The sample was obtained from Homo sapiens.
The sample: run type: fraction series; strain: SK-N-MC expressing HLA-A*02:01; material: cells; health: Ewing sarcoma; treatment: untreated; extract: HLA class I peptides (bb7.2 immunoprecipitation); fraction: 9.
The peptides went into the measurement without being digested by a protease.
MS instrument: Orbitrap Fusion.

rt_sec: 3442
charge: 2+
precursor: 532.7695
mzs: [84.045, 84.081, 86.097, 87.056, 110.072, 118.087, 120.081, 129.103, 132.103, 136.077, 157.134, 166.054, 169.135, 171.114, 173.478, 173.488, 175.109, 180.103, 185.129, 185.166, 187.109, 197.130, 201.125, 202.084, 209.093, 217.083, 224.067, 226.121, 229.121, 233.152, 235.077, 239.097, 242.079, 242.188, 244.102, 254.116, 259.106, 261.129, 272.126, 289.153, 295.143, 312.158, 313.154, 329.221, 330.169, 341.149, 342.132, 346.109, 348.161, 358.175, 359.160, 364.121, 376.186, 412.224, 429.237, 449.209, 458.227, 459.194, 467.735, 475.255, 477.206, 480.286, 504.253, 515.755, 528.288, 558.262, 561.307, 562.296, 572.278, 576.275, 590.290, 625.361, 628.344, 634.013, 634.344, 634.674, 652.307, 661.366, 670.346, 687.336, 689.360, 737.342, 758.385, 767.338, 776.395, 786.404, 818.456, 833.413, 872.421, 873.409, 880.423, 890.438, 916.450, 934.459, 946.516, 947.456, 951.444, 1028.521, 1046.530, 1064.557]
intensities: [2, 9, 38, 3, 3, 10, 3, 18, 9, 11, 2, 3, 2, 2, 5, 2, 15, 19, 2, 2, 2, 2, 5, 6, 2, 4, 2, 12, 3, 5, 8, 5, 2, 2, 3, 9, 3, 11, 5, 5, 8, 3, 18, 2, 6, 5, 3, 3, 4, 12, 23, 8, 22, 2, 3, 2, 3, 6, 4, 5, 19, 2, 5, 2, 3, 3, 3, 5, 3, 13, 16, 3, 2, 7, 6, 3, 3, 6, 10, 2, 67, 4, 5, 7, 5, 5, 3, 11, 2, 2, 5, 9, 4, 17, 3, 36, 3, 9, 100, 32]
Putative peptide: LM[+15.9949]SELVSNGV
Assignment confidence: 60%
Competing matches: IM[+15.9949]SELVSNGV (confidence 40%)
These differ only by I and L, which have the same mass.
Observed mass: 1063.524 Da
What each peak is for the leading candidate: 689.36 is b6, 86.10 is immonium L/I, 947.46 is b9, 359.16 is y4-17, 376.19 is y4, 477.21 is b4, 590.29 is b5, 175.11 is y2, 358.18 is y4-18, 261.13 is b2, 118.09 is y1, 890.44 is b8, 364.12 is internal-M[+15.9949]SE, 459.19 is b4-18, 330.17 is internal-SEL, 661.37 is a6, 776.40 is b7, 786.40 is y8-18, 562.30 is a5, 475.26 is y5, 289.15 is y3, 758.39 is b7-18, 272.13 is y3-17, 348.16 is b3, 625.36 is b6-64, 572.28 is b5-18, 259.11 is internal-SNG, 312.16 is internal-SEL-18, 87.06 is immonium N, 458.23 is y5-17, 951.44 is y9, 346.11 is internal-M[+15.9949]SE-18, 429.24 is internal-SELV, 84.05 is immonium E-18, 449.21 is a4, 197.13 is b2-64, 873.41 is b8-17, 872.42 is b8-18